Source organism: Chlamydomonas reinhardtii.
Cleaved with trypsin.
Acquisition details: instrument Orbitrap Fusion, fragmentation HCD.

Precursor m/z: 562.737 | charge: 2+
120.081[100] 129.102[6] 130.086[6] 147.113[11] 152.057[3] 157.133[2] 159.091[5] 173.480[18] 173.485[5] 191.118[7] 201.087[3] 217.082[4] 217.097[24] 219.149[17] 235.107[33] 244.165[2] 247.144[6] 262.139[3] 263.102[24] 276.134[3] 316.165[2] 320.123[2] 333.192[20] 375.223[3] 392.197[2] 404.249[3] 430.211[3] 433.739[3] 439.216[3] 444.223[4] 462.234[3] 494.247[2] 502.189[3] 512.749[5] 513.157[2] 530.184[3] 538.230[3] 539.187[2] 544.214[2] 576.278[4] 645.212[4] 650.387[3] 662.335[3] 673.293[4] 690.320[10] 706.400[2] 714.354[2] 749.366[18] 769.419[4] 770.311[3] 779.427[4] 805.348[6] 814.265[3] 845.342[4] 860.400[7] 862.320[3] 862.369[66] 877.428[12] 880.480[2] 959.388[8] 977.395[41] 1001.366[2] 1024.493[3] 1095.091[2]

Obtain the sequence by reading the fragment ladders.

The precursor has m/z 562.737 and charge 2+, which gives a neutral mass of 1123.459 Da.

y ladder (C-terminus first), start = water + proton (19.018):
y1 147.113: +128.095 = K
y2 333.192: +186.079 = W
y3 462.234: +129.042 = E
y4 576.278: +114.044 = N
y5 690.320: +114.042 = N
y6 805.348: +115.028 = D
y7 862.369: +57.021 = G
y8 977.395: +115.026 = D
Last y ion to MH+: 147.07 = F

Series: b; read from: N-terminus; start: a proton (1.007):
b2 263.102: +262.095 = a gap that fits D + F, or M + M (order open)
b3 320.123: +57.021 = G

Peptide matched to the spectrum: FDGDNNEWK, computed mass 1123.457 Da.

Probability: 0.99
Peak assignments: {"F immonium": 120.081, "y1-H2O": 129.102, "y1-NH3": 130.086, "y1": 147.113, "W immonium": 159.091, "a2": 235.107, "b2": 263.102, "y2-NH3": 316.165, "b3": 320.123, "y2": 333.192, "y3-H2O": 444.223, "y3": 462.234, "int NNEW": 544.214, "y4": 576.278, "y5-NH3": 673.293, "y5": 690.320, "y6": 805.348, "y7-NH3": 845.342, "y7": 862.369, "y8-H2O": 959.388, "y8": 977.395}